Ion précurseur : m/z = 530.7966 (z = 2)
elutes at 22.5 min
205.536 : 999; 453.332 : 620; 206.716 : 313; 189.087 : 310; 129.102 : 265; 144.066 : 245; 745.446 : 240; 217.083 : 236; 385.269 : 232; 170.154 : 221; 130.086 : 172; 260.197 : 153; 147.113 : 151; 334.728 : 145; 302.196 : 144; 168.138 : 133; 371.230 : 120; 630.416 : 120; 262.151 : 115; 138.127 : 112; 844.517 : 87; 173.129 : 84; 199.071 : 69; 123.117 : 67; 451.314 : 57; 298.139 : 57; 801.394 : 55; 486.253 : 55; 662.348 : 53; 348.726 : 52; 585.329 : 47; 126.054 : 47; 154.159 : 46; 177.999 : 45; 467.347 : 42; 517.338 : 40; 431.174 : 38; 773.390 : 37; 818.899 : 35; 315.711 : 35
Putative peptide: DTVDIKEIK (confidence 99%)
Formula: C46H81N11O17
Calculated mass: 1059.5812 Da
Precursor mass error: -2.4 ppm
Share of listed intensity explained: 36%
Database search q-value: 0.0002
Neutral mass: 1059.579 Da
What each peak is:
205.536 : 999 unknown; 453.332 : 620 unknown; 206.716 : 313 unknown; 189.087 : 310 a2; 129.102 : 265 y1-H2O; 144.066 : 245 unknown; 745.446 : 240 y6; 217.083 : 236 b2; 385.269 : 232 unknown; 170.154 : 221 unknown; 130.086 : 172 y1-NH3; 260.197 : 153 y2; 147.113 : 151 y1; 334.728 : 145 unknown; 302.196 : 144 unknown; 168.138 : 133 unknown; 371.230 : 120 y3-H2O; 630.416 : 120 y5; 262.151 : 115 unknown; 138.127 : 112 unknown; 844.517 : 87 y7; 173.129 : 84 unknown; 199.071 : 69 b2-H2O; 123.117 : 67 unknown; 451.314 : 57 unknown; 298.139 : 57 b3-H2O; 801.394 : 55 b7; 486.253 : 55 DIKE internal; 662.348 : 53 unknown; 348.726 : 52 unknown; 585.329 : 47 unknown; 126.054 : 47 unknown; 154.159 : 46 unknown; 177.999 : 45 unknown; 467.347 : 42 unknown; 517.338 : 40 y4; 431.174 : 38 b4; 773.390 : 37 unknown; 818.899 : 35 unknown; 315.711 : 35 y5 2+

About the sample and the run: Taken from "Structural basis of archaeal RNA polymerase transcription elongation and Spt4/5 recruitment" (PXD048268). Species sampled: Pyrococcus furiosus. His-tag pulldown on MagneHis beads from lysed cells, acetone precipitation, SDS-PAGE with 23 gel slices, in-gel trypsin digestion, C18 nanoLC, Q Exactive HF DDA Top30; Mascot-merged results per lane. The sample: strain: HisOnly; material: His-tag affinity eluate from cell lysate; genotype: plasmid expressing 6xHis-tag only; treatment: pulldown bait: His-tag only (control); time: 12 hours growth; medium: half-strength SME with yeast extract, peptone, pyruvate; setting: 95 °C, anaerobic. The sample was digested using trypsin. Instrument used: Q Exactive HF.